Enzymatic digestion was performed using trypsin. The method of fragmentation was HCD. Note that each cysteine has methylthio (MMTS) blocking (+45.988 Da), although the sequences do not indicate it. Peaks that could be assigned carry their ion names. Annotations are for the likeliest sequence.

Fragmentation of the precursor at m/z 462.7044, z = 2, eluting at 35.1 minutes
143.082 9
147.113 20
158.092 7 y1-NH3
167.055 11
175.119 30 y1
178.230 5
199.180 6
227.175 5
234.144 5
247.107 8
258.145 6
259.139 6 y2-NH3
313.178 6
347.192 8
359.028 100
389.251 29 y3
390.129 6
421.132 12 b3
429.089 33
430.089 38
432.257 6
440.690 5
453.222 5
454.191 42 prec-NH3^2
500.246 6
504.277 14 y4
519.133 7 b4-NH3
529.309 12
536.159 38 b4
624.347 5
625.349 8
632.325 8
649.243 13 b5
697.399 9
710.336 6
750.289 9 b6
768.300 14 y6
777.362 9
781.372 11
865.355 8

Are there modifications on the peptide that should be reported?
The answer is no.

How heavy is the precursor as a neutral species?
923.394 Da, from (m/z − 1.00728) × 2.

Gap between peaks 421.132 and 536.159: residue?
Observed difference: 115.027. Matching residue: aspartate (D). Residue mass: 115.027.

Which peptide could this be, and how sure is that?
* RCDDLTR, 99%

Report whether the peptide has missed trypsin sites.
1 in total, after R1.